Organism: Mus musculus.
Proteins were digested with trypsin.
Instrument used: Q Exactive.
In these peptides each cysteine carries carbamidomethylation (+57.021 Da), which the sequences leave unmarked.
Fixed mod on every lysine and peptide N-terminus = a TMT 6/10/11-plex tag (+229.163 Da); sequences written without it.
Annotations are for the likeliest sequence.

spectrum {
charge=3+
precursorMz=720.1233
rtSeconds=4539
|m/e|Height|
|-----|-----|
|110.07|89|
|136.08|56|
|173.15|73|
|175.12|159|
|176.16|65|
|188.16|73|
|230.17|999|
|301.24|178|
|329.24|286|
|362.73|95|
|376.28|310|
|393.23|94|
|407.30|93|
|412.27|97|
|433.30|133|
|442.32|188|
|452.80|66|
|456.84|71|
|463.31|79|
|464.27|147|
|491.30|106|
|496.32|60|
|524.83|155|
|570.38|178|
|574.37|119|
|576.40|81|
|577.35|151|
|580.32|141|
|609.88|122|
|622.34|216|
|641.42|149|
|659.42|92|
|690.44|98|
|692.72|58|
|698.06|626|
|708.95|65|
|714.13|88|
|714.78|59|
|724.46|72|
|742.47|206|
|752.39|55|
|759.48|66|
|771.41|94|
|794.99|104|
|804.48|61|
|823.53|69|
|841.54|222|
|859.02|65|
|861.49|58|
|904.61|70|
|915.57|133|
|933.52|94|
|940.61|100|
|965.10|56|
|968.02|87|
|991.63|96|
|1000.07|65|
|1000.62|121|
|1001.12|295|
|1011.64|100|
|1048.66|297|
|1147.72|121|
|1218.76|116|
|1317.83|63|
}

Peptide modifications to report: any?
None to report.

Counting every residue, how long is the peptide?
16 residues in total.

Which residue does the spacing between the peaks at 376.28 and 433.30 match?
The peaks are 57.02 apart, matching glycine (G) with residue mass 57.02.

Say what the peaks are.
y1	376.28
y2	433.30
y5++	452.80
y6	991.63
y6++	496.32
y7	1048.66
y7++	524.83
y8	1147.72
y8++	574.37
y9	1218.76
y9++	609.88
y10	1317.83
y10++	659.42
y11++	708.95
y12++	759.48
y13++	794.99
y14++	859.02
y15++	915.57
b1	329.24
b2	442.32
b3	570.38
b4	641.42
b5	742.47
b6	841.54
b7	940.61
b8	1011.64
b5-H2O	724.46
b6-H2O	823.53
a1	301.24
whole tag	230.17

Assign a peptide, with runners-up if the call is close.
VLQATVVAVGSGGKGK, almost certain

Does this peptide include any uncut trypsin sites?
The peptide has 1, after K14.

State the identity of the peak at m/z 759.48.
The peak at m/z 759.48 is the ion y12++, which here means the last 12 residues (TVVAVGSGGKGK), charge 2+.